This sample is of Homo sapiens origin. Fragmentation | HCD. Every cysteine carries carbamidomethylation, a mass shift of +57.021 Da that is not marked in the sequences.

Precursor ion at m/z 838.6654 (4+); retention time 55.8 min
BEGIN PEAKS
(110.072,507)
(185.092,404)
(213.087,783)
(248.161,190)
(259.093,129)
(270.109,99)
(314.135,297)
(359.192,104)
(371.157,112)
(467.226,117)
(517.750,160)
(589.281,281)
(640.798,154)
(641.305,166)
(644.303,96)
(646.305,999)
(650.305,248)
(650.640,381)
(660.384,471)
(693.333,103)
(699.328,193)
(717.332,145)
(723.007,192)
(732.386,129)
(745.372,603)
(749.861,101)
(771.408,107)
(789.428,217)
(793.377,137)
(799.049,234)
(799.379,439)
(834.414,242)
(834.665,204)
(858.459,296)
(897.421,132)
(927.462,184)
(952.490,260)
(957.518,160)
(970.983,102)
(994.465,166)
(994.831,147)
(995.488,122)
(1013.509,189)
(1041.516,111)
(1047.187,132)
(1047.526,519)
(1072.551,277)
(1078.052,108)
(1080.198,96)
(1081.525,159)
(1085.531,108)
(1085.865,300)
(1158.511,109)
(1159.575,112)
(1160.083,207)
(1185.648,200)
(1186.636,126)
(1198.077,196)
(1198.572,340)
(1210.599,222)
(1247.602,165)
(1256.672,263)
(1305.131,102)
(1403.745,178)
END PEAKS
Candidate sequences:
  PDTGPNTLHTYTLSPSEHFALDVIVGPDETK - 0.99
Mods: none
Theoretical neutral mass: 3350.6307 Da
Precursor mass error: +0.5 ppm
Matched intensity: 75%
Bonds covered: 19 of 30
Taxon: Homo sapiens
Fragment ions: 110.07 is imm H, 185.09 is a2, 213.09 is b2, 248.16 is y2, 270.11 is int(GPD), 314.14 is b3, 359.19 is y3-18, 371.16 is b4, 467.23 is b9^2, 517.75 is b10^2, 589.28 is y5, 640.80 is b12-18^2, 641.31 is b12-18^2 iso1, 646.31 is y6, 650.31 is b18^3, 650.64 is b18^3 iso1, 699.33 is b19^3, 723.01 is b20^3, 745.37 is y7, 749.86 is b14^2, 799.05 is b22^3, 799.38 is b22^3 iso1, 834.41 is precursor-17^4, 834.67 is precursor-17^4 iso1, 858.46 is y8, 897.42 is b17-18^2, 927.46 is y17^2, 957.52 is y9, 970.98 is y18^2, 1013.51 is y28^3, 1047.19 is y29^3, 1072.55 is y10, 1078.05 is y20^2, 1085.53 is y30^3, 1085.87 is y30^3 iso1, 1159.58 is y21^2, 1160.08 is y21^2 iso1, 1185.65 is y11, 1198.08 is b22^2, 1198.57 is b22^2 iso1, 1247.60 is b23^2, 1256.67 is y12, 1403.75 is y13